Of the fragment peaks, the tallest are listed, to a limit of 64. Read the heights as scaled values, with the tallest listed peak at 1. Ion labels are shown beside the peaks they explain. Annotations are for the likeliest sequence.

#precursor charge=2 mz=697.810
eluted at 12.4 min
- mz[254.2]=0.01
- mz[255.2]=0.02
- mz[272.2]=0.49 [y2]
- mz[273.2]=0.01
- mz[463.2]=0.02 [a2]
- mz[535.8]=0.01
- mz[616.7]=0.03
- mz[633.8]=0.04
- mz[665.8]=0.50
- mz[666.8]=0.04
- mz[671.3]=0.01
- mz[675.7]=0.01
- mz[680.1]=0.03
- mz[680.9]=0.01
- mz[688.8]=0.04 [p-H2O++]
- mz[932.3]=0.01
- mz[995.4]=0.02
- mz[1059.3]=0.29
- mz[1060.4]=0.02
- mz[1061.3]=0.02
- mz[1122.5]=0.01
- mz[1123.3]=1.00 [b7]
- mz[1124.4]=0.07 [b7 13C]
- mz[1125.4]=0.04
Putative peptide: [+229.1629]-NM[+15.9949]M[+15.9949]AAC[+125.0477]DPR (possible, 60%)

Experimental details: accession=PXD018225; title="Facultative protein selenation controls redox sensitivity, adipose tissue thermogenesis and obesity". Sample source (organism): Mus musculus. Tissue homogenized with TCEP and iodoacetamide or NEM alkylation, LysC/trypsin digestion, C18 SPE; nanoLC C18 180 min gradient, data-dependent MS/MS on Orbitrap (Fusion/Velos), some experiments with TMT SPS-MS3 quantitation. Protein cleavage by trypsin. These are CID spectra acquired on LTQ Orbitrap Velos. Fragment m/z values are accurate only to about 0.5.